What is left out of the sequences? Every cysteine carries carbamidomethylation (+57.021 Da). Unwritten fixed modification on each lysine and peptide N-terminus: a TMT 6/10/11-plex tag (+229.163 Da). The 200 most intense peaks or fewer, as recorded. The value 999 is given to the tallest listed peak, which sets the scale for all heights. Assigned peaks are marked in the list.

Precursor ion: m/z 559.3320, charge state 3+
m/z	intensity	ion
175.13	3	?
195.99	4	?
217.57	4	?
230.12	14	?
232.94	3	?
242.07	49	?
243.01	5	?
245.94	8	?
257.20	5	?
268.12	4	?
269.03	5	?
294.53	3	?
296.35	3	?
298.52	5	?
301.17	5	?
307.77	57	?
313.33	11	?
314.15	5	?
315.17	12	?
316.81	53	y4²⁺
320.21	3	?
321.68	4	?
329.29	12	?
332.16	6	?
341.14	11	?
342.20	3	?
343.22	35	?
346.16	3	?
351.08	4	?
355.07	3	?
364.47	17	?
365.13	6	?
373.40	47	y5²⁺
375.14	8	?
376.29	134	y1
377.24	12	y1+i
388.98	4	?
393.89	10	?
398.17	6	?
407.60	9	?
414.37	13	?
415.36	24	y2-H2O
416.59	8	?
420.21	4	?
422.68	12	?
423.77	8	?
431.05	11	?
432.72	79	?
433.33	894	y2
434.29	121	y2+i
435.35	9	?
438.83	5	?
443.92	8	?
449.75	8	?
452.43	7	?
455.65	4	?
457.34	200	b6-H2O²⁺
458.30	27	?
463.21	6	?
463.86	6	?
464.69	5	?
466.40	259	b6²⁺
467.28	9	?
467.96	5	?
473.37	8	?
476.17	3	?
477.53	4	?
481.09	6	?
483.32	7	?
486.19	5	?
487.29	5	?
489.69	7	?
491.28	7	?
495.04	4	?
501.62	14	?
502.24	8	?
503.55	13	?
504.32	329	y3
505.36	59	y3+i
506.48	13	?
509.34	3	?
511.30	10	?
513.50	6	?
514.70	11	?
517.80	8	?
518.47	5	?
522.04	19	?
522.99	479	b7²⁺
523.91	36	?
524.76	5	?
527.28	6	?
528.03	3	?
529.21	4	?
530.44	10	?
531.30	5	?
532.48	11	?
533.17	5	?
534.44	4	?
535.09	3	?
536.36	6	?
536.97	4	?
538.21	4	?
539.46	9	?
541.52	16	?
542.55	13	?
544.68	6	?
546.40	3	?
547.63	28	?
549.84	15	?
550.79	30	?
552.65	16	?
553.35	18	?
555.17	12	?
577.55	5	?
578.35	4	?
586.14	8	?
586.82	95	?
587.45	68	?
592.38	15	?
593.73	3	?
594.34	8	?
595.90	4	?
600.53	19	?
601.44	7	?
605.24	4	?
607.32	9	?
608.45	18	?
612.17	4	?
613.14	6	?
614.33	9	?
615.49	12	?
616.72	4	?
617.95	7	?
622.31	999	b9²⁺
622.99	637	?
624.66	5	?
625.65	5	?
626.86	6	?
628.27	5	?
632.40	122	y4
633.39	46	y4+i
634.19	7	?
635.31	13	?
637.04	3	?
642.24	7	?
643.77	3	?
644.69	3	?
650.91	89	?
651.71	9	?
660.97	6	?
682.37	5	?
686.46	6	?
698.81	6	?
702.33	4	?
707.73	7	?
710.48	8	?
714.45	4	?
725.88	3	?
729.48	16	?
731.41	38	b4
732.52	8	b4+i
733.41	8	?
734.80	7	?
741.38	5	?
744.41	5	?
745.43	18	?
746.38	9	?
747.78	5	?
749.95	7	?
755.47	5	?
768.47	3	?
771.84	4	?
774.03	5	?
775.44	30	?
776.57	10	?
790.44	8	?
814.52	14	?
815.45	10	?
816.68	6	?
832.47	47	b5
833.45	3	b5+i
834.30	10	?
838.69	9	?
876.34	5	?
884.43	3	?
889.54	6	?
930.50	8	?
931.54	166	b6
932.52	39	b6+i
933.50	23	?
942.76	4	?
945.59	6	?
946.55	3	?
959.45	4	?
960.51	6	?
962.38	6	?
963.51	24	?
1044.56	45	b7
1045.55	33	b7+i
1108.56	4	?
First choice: EQLMTVLQAGK
Conf.: near certain, 99%
Could also be: none
PTMs: only the fixed ones | Chemical formula: C68[13C]8H132N16[15N]2O21S | Error: -0.2 ppm | Cleavages seen: 7 of 10 | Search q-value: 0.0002 | Protein match: Myb-binding protein 1A (MYBBP1A, Q9BQG0) | Organism: Homo sapiens | Measured neutral mass: 1674.974 Da

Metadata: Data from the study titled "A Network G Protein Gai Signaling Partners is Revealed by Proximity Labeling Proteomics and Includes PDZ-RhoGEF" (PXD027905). Species: Homo sapiens. The protease here was trypsin. Note that the data were acquired on Orbitrap Fusion with CID fragmentation. Fragment tolerance: 0.5 m/z.